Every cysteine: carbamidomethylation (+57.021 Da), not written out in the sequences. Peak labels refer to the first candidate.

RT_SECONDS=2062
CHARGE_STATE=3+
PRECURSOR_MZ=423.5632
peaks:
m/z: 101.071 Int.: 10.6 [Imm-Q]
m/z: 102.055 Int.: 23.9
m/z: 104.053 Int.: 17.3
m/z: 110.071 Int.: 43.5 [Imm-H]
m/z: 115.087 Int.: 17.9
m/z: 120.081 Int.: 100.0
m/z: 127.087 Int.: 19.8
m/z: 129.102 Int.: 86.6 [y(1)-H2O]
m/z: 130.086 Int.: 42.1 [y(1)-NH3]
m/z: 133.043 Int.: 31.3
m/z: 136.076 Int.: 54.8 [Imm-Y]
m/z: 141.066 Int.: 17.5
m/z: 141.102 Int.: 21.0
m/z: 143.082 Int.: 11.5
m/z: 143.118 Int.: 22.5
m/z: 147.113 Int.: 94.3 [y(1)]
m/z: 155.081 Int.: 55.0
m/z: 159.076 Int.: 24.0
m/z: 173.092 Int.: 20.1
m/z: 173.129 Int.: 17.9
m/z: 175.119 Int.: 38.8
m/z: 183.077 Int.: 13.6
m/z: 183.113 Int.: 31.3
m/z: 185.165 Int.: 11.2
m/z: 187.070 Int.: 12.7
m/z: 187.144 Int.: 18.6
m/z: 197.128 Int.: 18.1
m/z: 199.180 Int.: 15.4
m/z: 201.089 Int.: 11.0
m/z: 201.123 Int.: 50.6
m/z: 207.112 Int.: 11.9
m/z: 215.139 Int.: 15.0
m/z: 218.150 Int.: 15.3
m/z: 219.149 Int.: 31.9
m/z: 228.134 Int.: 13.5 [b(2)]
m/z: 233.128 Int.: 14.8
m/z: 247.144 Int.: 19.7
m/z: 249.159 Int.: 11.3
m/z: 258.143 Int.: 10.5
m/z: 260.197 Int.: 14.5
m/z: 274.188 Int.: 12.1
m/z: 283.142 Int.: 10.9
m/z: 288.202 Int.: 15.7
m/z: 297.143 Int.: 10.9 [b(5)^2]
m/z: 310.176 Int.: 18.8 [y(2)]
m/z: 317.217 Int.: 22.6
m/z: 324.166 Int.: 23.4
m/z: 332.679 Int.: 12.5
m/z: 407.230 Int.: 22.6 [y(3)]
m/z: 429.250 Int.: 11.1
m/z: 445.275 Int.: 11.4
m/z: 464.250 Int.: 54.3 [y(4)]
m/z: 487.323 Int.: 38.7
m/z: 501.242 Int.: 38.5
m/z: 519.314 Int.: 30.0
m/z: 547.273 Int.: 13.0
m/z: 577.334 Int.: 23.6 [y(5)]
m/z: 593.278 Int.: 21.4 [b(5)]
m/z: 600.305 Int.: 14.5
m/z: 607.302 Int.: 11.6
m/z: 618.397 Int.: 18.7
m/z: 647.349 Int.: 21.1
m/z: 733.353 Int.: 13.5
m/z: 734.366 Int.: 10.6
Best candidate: VQHNNVIGPYK (confident, 99%)
Elemental formula: C57H89N17O16; Calculated mass: 1267.6673 Da; Precursor mass error: +0.4 ppm; Matched intensity: 31%; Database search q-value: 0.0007; Measured neutral mass: 1267.668 Da; Order taken from the database: V1-Q2, H3-N5

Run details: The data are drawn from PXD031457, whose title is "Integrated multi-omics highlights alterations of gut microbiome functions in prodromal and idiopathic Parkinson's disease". Recorded for this sample: organism: human gut metagenome; material: feces. The proteins underwent trypsin digestion. Measurements were performed with Q Exactive HF as the instrument.